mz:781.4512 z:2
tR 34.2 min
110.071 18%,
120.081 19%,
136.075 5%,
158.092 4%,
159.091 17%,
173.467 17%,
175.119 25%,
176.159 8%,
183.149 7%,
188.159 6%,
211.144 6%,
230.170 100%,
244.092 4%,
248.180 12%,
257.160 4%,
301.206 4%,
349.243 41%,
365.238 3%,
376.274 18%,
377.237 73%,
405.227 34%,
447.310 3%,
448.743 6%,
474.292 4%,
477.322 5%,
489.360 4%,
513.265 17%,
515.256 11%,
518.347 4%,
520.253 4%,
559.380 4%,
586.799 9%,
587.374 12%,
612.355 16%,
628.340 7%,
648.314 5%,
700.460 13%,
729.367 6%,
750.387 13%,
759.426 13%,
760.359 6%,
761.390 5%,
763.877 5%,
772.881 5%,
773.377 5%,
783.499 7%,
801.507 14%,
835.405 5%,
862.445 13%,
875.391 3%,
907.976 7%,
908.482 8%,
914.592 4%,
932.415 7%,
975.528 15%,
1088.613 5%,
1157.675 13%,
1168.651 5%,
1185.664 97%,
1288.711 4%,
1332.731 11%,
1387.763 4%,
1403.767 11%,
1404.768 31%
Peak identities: 175.12 (y1+); 405.23 (y3+); 520.25 (y4+); 648.31 (y5+); 761.39 (y6+); 862.45 (y7+); 975.53 (y8+); 1088.61 (y9+); 1185.66 (y10+); 377.24 (b1+); 474.29 (b2+); 587.37 (b3+); 700.46 (b4+); 801.51 (b5+); 914.59 (b6+); 1157.68 (b8+); 1288.71 (b9+); 158.09 (y1-NH3+); 257.16 (y2-NH3+); 783.50 (b5-H2O+); 349.24 (a1+); 559.38 (a3+); 183.15 (internal-PI-CO); 211.14 (internal-PI); 244.09 (internal-QD); 120.08 (imm. F); 230.17 (intact tag)
Rank 1: (+229.16)-FPILTIQDMVR
How sure: confident
Molecular formula: C69[13C]4H121N16[15N]O18S
Monoisotopic mass: 1560.8901 Da
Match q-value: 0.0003
Protein: Homoserine O-acetyltransferase-like protein (CTHT_0004280, G0RZU9)
Organism: Chaetomium thermophilum
Precursor neutral mass: 1560.888 Da
Order not fixed by the main ion series: none

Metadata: Sample species: Thermochaetoides thermophila. Experimental condition: strain: CGMCC 3.17990; material: mycelium; medium: CCM medium; time: 3 days growth; temperature: 30, 50 and 55 °C mixed in one TMT set; fraction: 12. Proteolytic enzyme: trypsin. Fragmentation by HCD; spectra measured on Q Exactive Plus.